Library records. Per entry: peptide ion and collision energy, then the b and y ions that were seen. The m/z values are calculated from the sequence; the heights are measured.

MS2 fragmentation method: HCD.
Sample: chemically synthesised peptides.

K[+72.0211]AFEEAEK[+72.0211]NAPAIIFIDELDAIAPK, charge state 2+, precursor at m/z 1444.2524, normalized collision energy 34
147.1128|17% [y1]  244.1656|100% [y2]  272.1605|57% [b2]  315.2027|48% [y3]
419.2289|77% [b3]  428.2867|13% [y4]  499.3239|29% [y5]  548.2715|26% [b4]
614.3508|11% [y6]  677.3141|16% [b5]  727.4349|14% [y7]  748.3512|19% [b6]
772.3856|6% [b13(2+)]  856.4775|18% [y8]  877.3938|14% [b7]  971.5044|23% [y9]
1084.5885|10% [y10]  1191.5529|7% [b9]  1231.6569|23% [y11]  1262.5900|18% [b10]
1344.7410|12% [y12]  1625.9149|32% [y15]  1696.9520|6% [y16]  1810.9949|7% [y17]

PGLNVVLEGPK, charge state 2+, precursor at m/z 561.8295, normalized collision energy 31
147.1128|9% [y1]  155.0815|100% [b2]  244.1656|12% [y2]  268.1656|29% [b3]
301.1870|53% [y3]  371.2289|1% [y7(2+)]  382.2085|28% [b4]  428.2504|1% [y8(2+)]
430.2296|17% [y4]  481.2769|15% [b5]  484.7924|1% [y9(2+)]  543.3137|30% [y5]
580.3453|7% [b6]  642.3821|60% [y6]  693.4294|3% [b7]  741.4505|32% [y7]
822.4720|2% [b8]  855.4935|65% [y8]  879.4935|1% [b9]  968.5775|27% [y9]
976.5462|1% [b10]  1025.5990|62% [y10]

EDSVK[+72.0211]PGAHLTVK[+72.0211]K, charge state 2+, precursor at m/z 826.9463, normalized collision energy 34
147.1128|50% [y1]  245.0768|42% [b2]  332.1089|97% [b3]  347.2289|70% [y2]
431.1772|16% [b4]  446.2973|17% [y3]  511.8033|12% [y9(2+)]  547.3450|39% [y4]
604.3013|7% [b11(2+)]  660.4291|25% [y5]  785.3676|22% [b7]  797.4880|10% [y6]
925.5466|11% [y8]  1022.5993|100% [y9]  1222.7155|8% [y10]

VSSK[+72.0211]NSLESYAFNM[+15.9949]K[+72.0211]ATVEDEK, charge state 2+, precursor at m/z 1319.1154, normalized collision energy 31
147.1128|27% [y1]  187.1077|7% [b2]  276.1554|57% [y2]  391.1823|62% [y3]
474.2558|12% [b4]  520.2249|92% [y4]  588.2988|50% [b5]  619.2933|46% [y5]
675.3308|23% [b6]  700.3241|5% [y11(2+)]  720.3410|100% [y6]  750.3542|3% [b13(2+)]
788.4149|9% [b7]  791.3781|99% [y7]  817.3743|1% [y13(2+)]  917.4575|37% [b8]
991.4942|55% [y8]  1004.4895|5% [b9]  1059.5066|10% [b18(2+)]  1082.4912|1% [y18(2+)]
1138.5297|25% [y9]  1181.5414|3% [b20(2+)]  1182.5492|3% [y19(2+)]  1238.5900|4% [b11]
1252.5725|83% [y10]  1385.6583|9% [b12]  1399.6410|56% [y11]  1470.6781|56% [y12]
1499.7013|2% [b13]  1633.7415|34% [y13]  1646.7367|6% [b14]  1720.7734|45% [y14]
1849.8160|10% [y15]  1962.9001|2% [y16]

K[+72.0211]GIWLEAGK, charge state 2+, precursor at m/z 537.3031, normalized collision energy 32
147.1128|100% [y1]  204.1343|18% [y2]  258.1448|57% [b2]  275.1714|41% [y3]
352.1923|4% [y6(2+)]  371.2289|49% [b3]  404.2140|29% [y4]  408.7343|6% [y7(2+)]
517.2980|16% [y5]  557.3082|9% [b4]  703.3774|15% [y6]  873.4828|19% [y8]

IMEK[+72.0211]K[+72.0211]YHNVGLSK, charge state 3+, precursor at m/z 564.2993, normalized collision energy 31
147.1128|45% [y1]  234.1448|69% [y2]  245.1318|33% [b2]  347.2289|15% [y3]
374.1744|2% [b3]  377.7140|7% [y7(2+)]  387.7069|1% [b5(2+)]  404.2504|48% [y4]
459.2456|10% [y8(2+)]  469.2386|2% [b6(2+)]  503.3188|15% [y5]  559.3036|24% [y9(2+)]
574.2905|5% [b4]  617.3617|26% [y6]  644.3237|1% [b9(2+)]  659.3617|56% [y10(2+)]
672.8345|3% [b10(2+)]  723.8830|92% [y11(2+)]  754.4206|36% [y7]  772.8925|1% [b12(2+)]
774.4066|2% [b5]  789.4033|100% [y12(2+)]  917.4839|42% [y8]  1117.6000|25% [y9]
1317.7162|5% [y10]  1344.6616|6% [b10]  1446.7587|1% [y11]

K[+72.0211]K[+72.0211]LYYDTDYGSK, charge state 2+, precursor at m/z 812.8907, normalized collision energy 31
147.1128|17% [y1]  234.1448|14% [y2]  291.1663|20% [y3]  401.2395|100% [b2]
454.2296|40% [y4]  514.3235|48% [b3]  556.2325|1% [y9(2+)]  569.2566|13% [y5]
670.3043|30% [y6]  677.3868|15% [b4]  696.3219|1% [b10(2+)]  785.3312|21% [y7]
840.4502|3% [b5]  948.3945|35% [y8]  955.4771|3% [b6]  1056.5248|1% [b7]
1111.4579|56% [y9]  1171.5518|4% [b8]  1224.5419|86% [y10]  1424.6580|14% [y11]

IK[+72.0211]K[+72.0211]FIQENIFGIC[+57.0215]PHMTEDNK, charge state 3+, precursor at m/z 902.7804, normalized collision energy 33
147.1128|10% [y1]  261.1557|44% [y2]  314.2074|94% [b2]  376.1827|11% [y3]
387.7416|6% [b5(2+)]  437.6898|8% [y7(2+)]  486.2162|4% [y8(2+)]  505.2253|13% [y4]
514.3235|100% [b3]  573.3137|9% [b8(2+)]  606.2729|28% [y5]  629.8557|8% [b9(2+)]
661.3920|39% [b4]  724.8185|6% [y12(2+)]  737.3134|24% [y6]  774.4760|18% [b5]
874.3723|30% [y7]  902.5346|17% [b6]  971.4251|97% [y8]  1031.5771|7% [b7]
1145.6201|14% [b8]  1301.5613|14% [y11]

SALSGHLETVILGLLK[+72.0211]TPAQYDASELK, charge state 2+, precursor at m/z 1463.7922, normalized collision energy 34
147.1128|8% [y1]  260.1969|14% [y2]  476.2715|19% [y4]  547.3086|36% [y5]
553.2729|68% [b6]  662.3356|12% [y6]  666.3569|45% [b7]  795.3995|41% [b8]
825.3989|18% [y7]  896.4472|37% [b9]  953.4575|12% [y8]  995.5156|42% [b10]
1108.5997|57% [b11]  1121.5474|100% [y10]  1221.6837|32% [b12]  1222.5950|23% [y11]
1278.7052|30% [b13]  1391.7893|21% [b14]

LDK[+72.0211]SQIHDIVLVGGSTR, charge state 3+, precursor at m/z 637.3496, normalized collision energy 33
175.1190|14% [y1]  229.1183|24% [b2]  276.1666|2% [y2]  288.6586|2% [y6(2+)]
345.2007|1% [y7(2+)]  363.1987|2% [y3]  379.2082|1% [b6(2+)]  420.2201|13% [y4]
429.2344|13% [b3]  447.7376|4% [b7(2+)]  477.2416|100% [y5]  505.2511|45% [b8(2+)]
516.2664|2% [b4]  561.7931|13% [b9(2+)]  576.3100|71% [y6]  577.3198|27% [y11(2+)]
611.3273|4% [b10(2+)]  633.8619|2% [y12(2+)]  644.3250|6% [b5]  689.3940|67% [y7]
697.8912|2% [y13(2+)]  717.4036|1% [b12(2+)]  741.4072|17% [y14(2+)]  757.4091|3% [b6]
788.4625|35% [y8]  841.4652|20% [y15(2+)]  894.4680|9% [b7]  898.9787|28% [y16(2+)]
901.5466|18% [y9]  1009.4949|26% [b8]  1016.5735|28% [y10]  1122.5790|22% [b9]
1153.6324|23% [y11]  1221.6473|23% [b10]  1266.7164|6% [y12]  1334.7314|6% [b11]
1394.7750|1% [y13]  1481.8070|1% [y14]

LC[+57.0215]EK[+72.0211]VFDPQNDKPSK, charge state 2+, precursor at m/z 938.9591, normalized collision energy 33
147.1128|7% [y1]  234.1448|8% [y2]  331.1976|30% [y3]  459.2926|19% [y4]
688.3624|10% [y6]  913.4738|100% [y8]  1028.5007|18% [y9]  1175.5691|38% [y10]
1274.6376|15% [y11]  1474.7537|7% [y12]  1603.7963|5% [y13]

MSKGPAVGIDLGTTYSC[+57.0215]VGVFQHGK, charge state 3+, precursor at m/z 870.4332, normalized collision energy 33
147.1128|2% [y1]  204.1343|19% [y2]  341.1932|58% [y3]  386.7086|7% [y7(2+)]
469.2518|24% [y4]  516.2582|4% [y9(2+)]  535.2892|6% [b11(2+)]  559.7742|8% [y10(2+)]
616.3202|71% [y5]  641.3058|4% [y11(2+)]  691.8297|7% [y12(2+)]  715.3886|16% [y6]
742.3536|7% [y13(2+)]  770.8643|21% [y14(2+)]  772.4100|100% [y7]  827.4063|18% [y15(2+)]
871.4785|33% [y8]  884.9198|23% [y16(2+)]  941.4618|10% [y17(2+)]  969.9725|62% [y18(2+)]
1019.5068|31% [y19(2+)]  1031.5092|47% [y9]  1055.0253|7% [y20(2+)]  1103.5516|56% [y21(2+)]
1118.5411|87% [y10]  1132.0624|37% [y22(2+)]  1281.6045|62% [y11]  1382.6521|46% [y12]
1483.6998|26% [y13]  1540.7213|70% [y14]  1653.8053|22% [y15]  1768.8323|22% [y16]
1938.9379|9% [y18]

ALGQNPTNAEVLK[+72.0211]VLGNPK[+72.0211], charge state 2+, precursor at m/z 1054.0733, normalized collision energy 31
185.1284|85% [b2]  242.1499|11% [b3]  370.2085|32% [b4]  484.2514|100% [b5]
487.2511|2% [y4]  556.3397|11% [y9(2+)]  600.3351|3% [y5]  656.3796|4% [y11(2+)]
682.3519|3% [b7]  796.3948|29% [b8]  812.4512|77% [y14(2+)]  867.4319|16% [b9]
869.4727|61% [y15(2+)]  933.5020|2% [y16(2+)]  945.0100|2% [b18(2+)]  962.0128|3% [y17(2+)]
1018.5547|2% [y18(2+)]  1208.6270|10% [b12]  1240.7147|76% [y10]  1311.7518|45% [y11]
1425.7948|42% [y12]  1526.8424|18% [y13]  1623.8953|97% [y14]  1737.9381|26% [y15]
1923.0182|1% [y17]